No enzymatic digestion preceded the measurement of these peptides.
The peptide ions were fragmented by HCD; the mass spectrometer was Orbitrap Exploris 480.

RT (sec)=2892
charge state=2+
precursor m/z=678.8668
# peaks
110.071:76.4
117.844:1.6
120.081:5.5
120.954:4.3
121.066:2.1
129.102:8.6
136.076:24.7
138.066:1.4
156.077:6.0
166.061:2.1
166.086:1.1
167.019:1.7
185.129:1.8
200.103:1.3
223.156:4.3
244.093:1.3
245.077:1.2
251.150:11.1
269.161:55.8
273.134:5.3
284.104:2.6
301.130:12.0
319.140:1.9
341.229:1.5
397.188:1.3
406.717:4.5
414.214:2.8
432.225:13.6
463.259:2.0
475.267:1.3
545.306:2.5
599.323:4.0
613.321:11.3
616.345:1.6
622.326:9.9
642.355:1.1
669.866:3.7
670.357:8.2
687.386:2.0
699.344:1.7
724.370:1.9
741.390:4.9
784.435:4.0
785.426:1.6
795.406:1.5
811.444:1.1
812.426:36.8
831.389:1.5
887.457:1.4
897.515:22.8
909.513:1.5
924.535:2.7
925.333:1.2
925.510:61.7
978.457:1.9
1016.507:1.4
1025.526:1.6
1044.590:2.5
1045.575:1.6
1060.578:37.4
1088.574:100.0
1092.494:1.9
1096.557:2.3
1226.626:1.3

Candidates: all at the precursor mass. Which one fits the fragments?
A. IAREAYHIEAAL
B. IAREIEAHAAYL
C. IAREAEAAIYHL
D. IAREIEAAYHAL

Pick C, IAREAEAAIYHL. Looking at matched b and y ions, we get 6 for A, 6 for B, 18 for C and 6 for D.

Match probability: 99%
Ions assigned: 110.071 [immonium H]; 136.076 [immonium Y]; 185.129 [b2]; 251.150 [y2-H2O]; 269.161 [y2]; 273.134 [YH-CO internal]; 301.130 [YH internal]; 341.229 [b3]; 406.717 [b8++]; 414.214 [y3-H2O]; 432.225 [y3]; 463.259 [b9++]; 545.306 [y4]; 613.321 [b11++]; 616.345 [y5]; 622.326 [y11++]; 642.355 [a6]; 669.866 [parent-H2O++]; 670.357 [b6]; 687.386 [y6]; 741.390 [b7]; 784.435 [a8]; 795.406 [b8-NH3]; 812.426 [b8]; 887.457 [y8]; 897.515 [a9]; 925.510 [b9]; 1016.507 [y9]; 1060.578 [a10]; 1088.574 [b10]; 1226.626 [y11-NH3]